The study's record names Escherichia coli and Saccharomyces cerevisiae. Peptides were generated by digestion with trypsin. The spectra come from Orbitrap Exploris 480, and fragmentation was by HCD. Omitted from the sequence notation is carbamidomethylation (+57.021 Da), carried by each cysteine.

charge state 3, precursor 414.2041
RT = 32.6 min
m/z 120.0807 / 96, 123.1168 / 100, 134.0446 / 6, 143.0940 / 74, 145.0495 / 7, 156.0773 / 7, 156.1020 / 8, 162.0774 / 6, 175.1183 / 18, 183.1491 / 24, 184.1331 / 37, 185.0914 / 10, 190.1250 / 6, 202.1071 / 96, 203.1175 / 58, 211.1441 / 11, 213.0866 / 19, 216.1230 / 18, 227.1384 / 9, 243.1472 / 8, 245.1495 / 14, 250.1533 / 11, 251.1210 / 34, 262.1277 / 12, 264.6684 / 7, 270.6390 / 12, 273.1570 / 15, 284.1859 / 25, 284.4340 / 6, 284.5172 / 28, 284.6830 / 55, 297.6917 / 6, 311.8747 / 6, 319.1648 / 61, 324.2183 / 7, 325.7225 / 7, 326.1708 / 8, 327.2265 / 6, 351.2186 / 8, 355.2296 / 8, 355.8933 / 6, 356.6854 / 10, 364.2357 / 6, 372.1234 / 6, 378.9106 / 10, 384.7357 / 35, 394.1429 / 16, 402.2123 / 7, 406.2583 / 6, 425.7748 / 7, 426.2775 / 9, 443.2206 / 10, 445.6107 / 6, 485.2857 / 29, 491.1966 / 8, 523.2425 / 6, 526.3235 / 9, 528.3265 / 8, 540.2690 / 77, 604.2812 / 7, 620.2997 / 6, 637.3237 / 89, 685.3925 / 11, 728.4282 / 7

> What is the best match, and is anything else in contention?
FMDPLPPMHR
Confidence in the match: 0.99

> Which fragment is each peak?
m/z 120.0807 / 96 [F immonium], 123.1168 / 100 [?], 134.0446 / 6 [?], 143.0940 / 74 [?], 145.0495 / 7 [?], 156.0773 / 7 [?], 156.1020 / 8 [?], 162.0774 / 6 [?], 175.1183 / 18 [y1], 183.1491 / 24 [?], 184.1331 / 37 [?], 185.0914 / 10 [?], 190.1250 / 6 [?], 202.1071 / 96 [?], 203.1175 / 58 [?], 211.1441 / 11 [?], 213.0866 / 19 [?], 216.1230 / 18 [?], 227.1384 / 9 [?], 243.1472 / 8 [?], 245.1495 / 14 [?], 250.1533 / 11 [?], 251.1210 / 34 [a2], 262.1277 / 12 [y4-NH3++], 264.6684 / 7 [?], 270.6390 / 12 [y4++], 273.1570 / 15 [?], 284.1859 / 25 [?], 284.4340 / 6 [?], 284.5172 / 28 [?], 284.6830 / 55 [?], 297.6917 / 6 [?], 311.8747 / 6 [?], 319.1648 / 61 [y5++], 324.2183 / 7 [?], 325.7225 / 7 [?], 326.1708 / 8 [int(DPL)], 327.2265 / 6 [?], 351.2186 / 8 [?], 355.2296 / 8 [?], 355.8933 / 6 [?], 356.6854 / 10 [?], 364.2357 / 6 [?], 372.1234 / 6 [?], 378.9106 / 10 [?], 384.7357 / 35 [?], 394.1429 / 16 [b3], 402.2123 / 7 [?], 406.2583 / 6 [?], 425.7748 / 7 [?], 426.2775 / 9 [?], 443.2206 / 10 [y3], 445.6107 / 6 [?], 485.2857 / 29 [?], 491.1966 / 8 [b4], 523.2425 / 6 [y4-NH3], 526.3235 / 9 [?], 528.3265 / 8 [?], 540.2690 / 77 [y4], 604.2812 / 7 [b5], 620.2997 / 6 [y5-NH3], 637.3237 / 89 [y5], 685.3925 / 11 [?], 728.4282 / 7 [?]

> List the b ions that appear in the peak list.
b3, b4 and b5.

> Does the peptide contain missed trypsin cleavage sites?
No, none.

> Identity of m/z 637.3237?
m/z: 637.3237 | Ion: y5 | Description: the last 5 residues (PPMHR), charge 1+